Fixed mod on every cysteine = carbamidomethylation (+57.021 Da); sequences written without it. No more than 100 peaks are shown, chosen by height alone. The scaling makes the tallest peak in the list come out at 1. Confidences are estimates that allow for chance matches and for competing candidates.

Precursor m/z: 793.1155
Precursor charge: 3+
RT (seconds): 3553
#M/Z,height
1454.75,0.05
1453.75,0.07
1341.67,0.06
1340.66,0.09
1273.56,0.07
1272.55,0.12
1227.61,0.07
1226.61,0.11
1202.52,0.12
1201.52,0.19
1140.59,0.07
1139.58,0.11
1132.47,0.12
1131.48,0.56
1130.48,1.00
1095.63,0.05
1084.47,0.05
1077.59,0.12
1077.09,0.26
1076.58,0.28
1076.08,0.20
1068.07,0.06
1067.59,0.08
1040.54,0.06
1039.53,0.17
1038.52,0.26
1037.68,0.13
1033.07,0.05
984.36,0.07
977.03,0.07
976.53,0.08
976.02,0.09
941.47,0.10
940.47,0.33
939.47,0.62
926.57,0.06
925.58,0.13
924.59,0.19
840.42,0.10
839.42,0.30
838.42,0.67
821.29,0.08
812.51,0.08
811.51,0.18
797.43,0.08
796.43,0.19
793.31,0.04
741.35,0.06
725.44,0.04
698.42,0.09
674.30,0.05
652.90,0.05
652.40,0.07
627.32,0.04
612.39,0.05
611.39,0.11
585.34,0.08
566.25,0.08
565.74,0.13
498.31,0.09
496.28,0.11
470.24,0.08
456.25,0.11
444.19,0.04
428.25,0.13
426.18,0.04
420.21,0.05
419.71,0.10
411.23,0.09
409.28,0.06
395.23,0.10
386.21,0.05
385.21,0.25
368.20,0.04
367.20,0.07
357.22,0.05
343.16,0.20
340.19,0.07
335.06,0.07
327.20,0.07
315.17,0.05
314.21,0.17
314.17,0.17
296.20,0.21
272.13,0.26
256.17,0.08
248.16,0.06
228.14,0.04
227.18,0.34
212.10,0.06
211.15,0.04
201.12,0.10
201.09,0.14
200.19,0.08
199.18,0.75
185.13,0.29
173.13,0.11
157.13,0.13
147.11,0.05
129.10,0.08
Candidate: IISIGGAKAIINSTVTPNMTFTK (99%)
Chemical formula: C106H181N27O32S; Mass error: +6.7 ppm; Explained intensity: 55%; Cleavages seen: 16 of 22; Protein: Homer protein homolog 3 (HOMER3, Q9NSC5); Position in protein: 50-72; Protein's organism: Homo sapiens
Fragment matches: 129.10 y_1-H2O | 147.11 y_1 | 157.13 int AI-CO | 173.13 int IS-CO | 185.13 int AI | 199.18 a_2 | 200.19 a_2 13C | 201.12 int IS | 212.10 int PN | 227.18 b_2 | 228.14 int IN | 248.16 y_2 | 296.20 b_3-H2O | 314.21 b_3 | 315.17 int INS | 395.23 y_3 | 409.28 b_4-H2O | 419.71 y_7 2+ | 420.21 y_7 2+ 13C | 428.25 int IINS | 444.19 int TPNM | 470.24 y_8 2+ | 496.28 y_4 | 627.32 y_5 | 741.35 y_6 | 811.51 b_9 | 812.51 b_9 13C | 838.42 y_7 | 839.42 y_7 13C | 840.42 y_7 13C2 | 924.59 b_10 | 939.47 y_8 | 940.47 y_8 13C | 941.47 y_8 13C2 | 976.02 y_19 2+ | 976.53 y_19 2+ 13C | 977.03 y_19 2+ 13C2 | 1037.68 b_11 | 1076.08 y_21 2+ | 1076.58 y_21 2+ 13C | 1077.09 y_21 2+ 13C2 | 1077.59 y_21 2+ 13C3 | 1139.58 y_10 | 1140.59 y_10 13C | 1226.61 y_11 | 1227.61 y_11 13C | 1340.66 y_12 | 1341.67 y_12 13C | 1453.75 y_13 | 1454.75 y_13 13C

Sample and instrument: In terms of species, the sample is from Homo sapiens. The peptides result from digestion with trypsin. Fragmentation | HCD.